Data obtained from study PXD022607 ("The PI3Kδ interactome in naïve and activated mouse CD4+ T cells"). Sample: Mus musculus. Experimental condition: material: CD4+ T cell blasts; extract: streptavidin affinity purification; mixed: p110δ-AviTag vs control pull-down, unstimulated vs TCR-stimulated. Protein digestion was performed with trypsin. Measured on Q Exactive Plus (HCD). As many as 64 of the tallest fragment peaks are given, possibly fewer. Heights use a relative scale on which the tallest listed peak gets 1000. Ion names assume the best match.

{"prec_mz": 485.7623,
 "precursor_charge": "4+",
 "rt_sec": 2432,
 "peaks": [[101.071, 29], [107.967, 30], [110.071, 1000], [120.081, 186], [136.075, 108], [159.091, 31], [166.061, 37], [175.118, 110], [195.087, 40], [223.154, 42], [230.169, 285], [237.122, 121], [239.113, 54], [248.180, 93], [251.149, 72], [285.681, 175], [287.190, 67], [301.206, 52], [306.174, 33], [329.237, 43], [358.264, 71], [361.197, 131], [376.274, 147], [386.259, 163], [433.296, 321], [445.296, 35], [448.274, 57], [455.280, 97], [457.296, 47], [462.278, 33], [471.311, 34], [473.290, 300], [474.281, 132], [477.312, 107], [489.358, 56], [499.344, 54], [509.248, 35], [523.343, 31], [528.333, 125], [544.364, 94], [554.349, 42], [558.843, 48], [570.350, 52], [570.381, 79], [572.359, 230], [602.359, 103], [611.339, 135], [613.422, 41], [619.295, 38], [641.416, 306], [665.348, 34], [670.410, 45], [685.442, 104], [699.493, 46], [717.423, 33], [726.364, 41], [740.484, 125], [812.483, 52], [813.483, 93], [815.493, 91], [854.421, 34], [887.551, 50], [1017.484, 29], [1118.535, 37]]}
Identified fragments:
175.12 y1+ +R
361.20 y2+ +W
474.28 y3+ +L
611.34 y4+ +H
306.17 y4++
726.36 y5+ +D
854.42 y6+ +Q
1017.48 y7+ +Y
509.25 y7++
1118.54 y8+ +T
287.19 b1+ +[TMT6plex]-G
386.26 b2+ +V
473.29 b3+ +S
572.36 b4+ +V
685.44 b5+ +L
462.28 b7++ +HT
665.35 b10++ +YQD
619.30 y9-H2O++
455.28 b3-H2O+
554.35 b4-H2O+
358.26 a2+
445.30 a3+
544.36 a4+
223.15 int(LH-CO)
239.11 int(HT)
251.15 int(LH)
101.07 imm. Q
110.07 imm. H
136.08 imm. Y
159.09 imm. W
230.17 intact tag
Peptide: [TMT6plex]-GVSVLHTYQDHLWR
Reliability: confident, 99%
PTMs: a TMT 6/10/11-plex tag on the N-terminus | Chemical formula: C86[13C]4H135N24[15N]O23 | Mass error: -3.4 ppm | Backbone bonds with an ion: 13 of 13 | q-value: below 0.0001 | From protein: Eukaryotic translation initiation factor 2D (Eif2d, Q61211) | Residues: 165-178 | Species: Mus musculus | Measured neutral mass: 1939.020 Da | Order not fixed by the main ion series: none